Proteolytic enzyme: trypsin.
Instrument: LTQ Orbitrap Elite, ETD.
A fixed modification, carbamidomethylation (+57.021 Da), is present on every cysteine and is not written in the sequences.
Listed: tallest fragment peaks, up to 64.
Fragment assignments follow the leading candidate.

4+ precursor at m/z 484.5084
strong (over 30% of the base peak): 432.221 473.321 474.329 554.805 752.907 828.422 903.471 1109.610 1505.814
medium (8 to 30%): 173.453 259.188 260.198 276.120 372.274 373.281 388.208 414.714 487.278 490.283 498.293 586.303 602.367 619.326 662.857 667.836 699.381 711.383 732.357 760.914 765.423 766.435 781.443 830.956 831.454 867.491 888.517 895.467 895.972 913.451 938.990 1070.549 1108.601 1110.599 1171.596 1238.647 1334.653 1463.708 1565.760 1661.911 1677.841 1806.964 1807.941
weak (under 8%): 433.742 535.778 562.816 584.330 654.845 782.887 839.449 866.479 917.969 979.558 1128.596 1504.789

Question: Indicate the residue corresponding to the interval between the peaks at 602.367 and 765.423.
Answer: For a gap of 163.056, the match is tyrosine (Y), with residue mass 163.063.

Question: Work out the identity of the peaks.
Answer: z9^2 (554.81); c7 (828.42); c3 (432.22); z13^2 (752.91); c15^2 (903.47); z9+H (1109.61); z4+H (474.33); z13+H (1505.81); z4 (473.32); z14^2+i (831.45); z5 (602.37); c12 (1463.71); c12^2 (732.36); c2 (276.12); c11^2 (667.84); y6 (781.44); c6 (699.38); z14^2 (830.96); z10^2 (619.33); z9 (1108.60); c11 (1334.65); z2+H (260.20); z6+H (766.44); z6 (765.42); z3+H (373.28); z8^2 (490.28); z10+H (1238.65); c7^2 (414.71); c14 (1677.84); c9 (1070.55); c10^2 (586.30); c10 (1171.60); z14+H (1661.91); z2 (259.19); z3 (372.27); z8 (979.56); c13^2 (782.89); z7^2 (433.74); z7 (866.48); z11^2 (654.85); c9^2 (535.78)

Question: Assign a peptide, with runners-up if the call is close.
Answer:
* EERVPAEEITYETLKK - confident

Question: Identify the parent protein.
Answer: Protein EFR3 homolog B (Efr3b, Q6ZQ18), residues 713 to 728.